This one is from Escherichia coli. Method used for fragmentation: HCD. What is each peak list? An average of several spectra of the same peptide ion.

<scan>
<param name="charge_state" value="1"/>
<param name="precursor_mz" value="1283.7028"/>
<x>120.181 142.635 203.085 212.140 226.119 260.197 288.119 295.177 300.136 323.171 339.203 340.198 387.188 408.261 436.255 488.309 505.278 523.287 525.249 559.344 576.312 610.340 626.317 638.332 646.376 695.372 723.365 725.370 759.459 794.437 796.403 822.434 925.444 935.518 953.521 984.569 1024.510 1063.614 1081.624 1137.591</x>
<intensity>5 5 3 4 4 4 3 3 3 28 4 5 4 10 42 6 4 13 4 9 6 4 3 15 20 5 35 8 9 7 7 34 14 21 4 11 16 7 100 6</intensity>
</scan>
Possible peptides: {"MAPPQISAEVLK": "firm, 99%"}
PTMs: none | Monoisotopic mass: 1282.6955 Da | From protein: Chaperone protein DnaK (dnaK, P0A6Y8) | Protein's organism: Escherichia coli
Annotation:
m/z 1081.624: y10
m/z 436.255: int. PPQI
m/z 323.171: int. PPQ
m/z 646.376: y6
m/z 1024.510: b10
m/z 638.332: b6
m/z 925.444: b9
m/z 523.287: int. PPQIS
m/z 984.569: y9
m/z 759.459: y7
m/z 559.344: y5
m/z 725.370: b7
m/z 796.403: b8
m/z 1063.614: y10-H2O
m/z 1137.591: b11
m/z 488.309: y4
m/z 525.249: b5
m/z 339.203: int. PQI
m/z 226.119: int. PQ
m/z 260.197: y2
m/z 387.188: int. SAEV
m/z 610.340: a6
m/z 300.136: b3
m/z 288.119: int. SAE
m/z 203.085: b2
m/z 626.317: int. PQISAE